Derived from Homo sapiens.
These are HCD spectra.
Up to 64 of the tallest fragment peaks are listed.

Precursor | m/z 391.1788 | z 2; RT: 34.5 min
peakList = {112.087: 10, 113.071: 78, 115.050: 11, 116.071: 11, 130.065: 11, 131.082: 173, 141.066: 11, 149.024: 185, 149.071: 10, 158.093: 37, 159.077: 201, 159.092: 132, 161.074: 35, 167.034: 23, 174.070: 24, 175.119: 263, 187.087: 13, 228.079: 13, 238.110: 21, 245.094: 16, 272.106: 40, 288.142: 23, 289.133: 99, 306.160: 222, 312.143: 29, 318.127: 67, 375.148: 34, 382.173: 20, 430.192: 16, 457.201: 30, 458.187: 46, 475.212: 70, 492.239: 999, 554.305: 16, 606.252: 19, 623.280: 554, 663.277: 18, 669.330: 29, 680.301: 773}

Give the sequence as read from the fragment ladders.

From precursor m/z 391.1788 and charge 2+, the neutral mass comes to 780.343 Da.

y ions: C-terminus first, starting mass water plus a proton (19.018):
y1 175.119: +156.101 = R
y2 306.160: +131.041 = M
y3 492.239: +186.079 = W
y4 623.280: +131.041 = M
y5 680.301: +57.021 = G
Last y ion to MH+: 101.05 = T

Spectrum assigned to TGMWMR (calc. 780.341 Da).

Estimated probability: 99%
Peak identities: 112.087 (imm R-NH3), 131.082 (a2), 141.066 (b2-H2O), 158.093 (y1-NH3), 159.077 (b2), 159.092 (imm W), 175.119 (y1), 272.106 (b3-H2O), 289.133 (y2-NH3), 306.160 (y2), 312.143 (y4++), 318.127 (int. MW), 375.148 (int. GMW), 382.173 (precursor-H2O++), 458.187 (b4-H2O), 475.212 (y3-NH3), 492.239 (y3), 606.252 (y4-NH3), 623.280 (y4), 663.277 (y5-NH3), 680.301 (y5)